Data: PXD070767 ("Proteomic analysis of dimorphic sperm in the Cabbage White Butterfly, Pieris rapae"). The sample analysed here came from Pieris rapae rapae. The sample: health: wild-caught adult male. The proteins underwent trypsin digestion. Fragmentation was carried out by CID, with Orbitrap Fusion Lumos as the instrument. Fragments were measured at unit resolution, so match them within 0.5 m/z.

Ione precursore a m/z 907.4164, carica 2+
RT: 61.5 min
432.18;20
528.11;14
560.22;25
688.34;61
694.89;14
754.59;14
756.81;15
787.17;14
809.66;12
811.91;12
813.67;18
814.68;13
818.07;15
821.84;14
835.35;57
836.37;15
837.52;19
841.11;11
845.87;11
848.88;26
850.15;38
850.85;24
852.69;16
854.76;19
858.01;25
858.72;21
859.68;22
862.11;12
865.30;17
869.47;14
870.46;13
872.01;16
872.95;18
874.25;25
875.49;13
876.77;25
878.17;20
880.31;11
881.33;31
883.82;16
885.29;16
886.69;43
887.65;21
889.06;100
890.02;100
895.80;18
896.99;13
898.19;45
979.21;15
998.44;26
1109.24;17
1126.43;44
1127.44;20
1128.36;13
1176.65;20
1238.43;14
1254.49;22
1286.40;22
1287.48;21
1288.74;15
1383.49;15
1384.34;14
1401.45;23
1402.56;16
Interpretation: NGLQDC(+57.02)QYFQQGSIR, 99%
Modified residues: carbamidomethylation on C6
Molecular formula: C76H116N24O26S
Theoretical neutral mass: 1812.8213 Da
Intensity explained: 33%
Observed mass: 1812.818 Da
Order not fixed by the main ion series: L3-Q4, C6-Q7, G12-R15
Peak identities:
  432.18 y4
  528.11 b5
  560.22 y5
  688.34 y6
  821.84 y13^2
  835.35 y7
  836.37 y7+i
  850.15 y14^2
  898.19 parent-H2O^2
  979.21 b8
  998.44 y8
  1126.43 y9 or b9
  1254.49 b10
  1286.40 y10
  1287.48 y10+i
  1401.45 y11
  1402.56 y11+i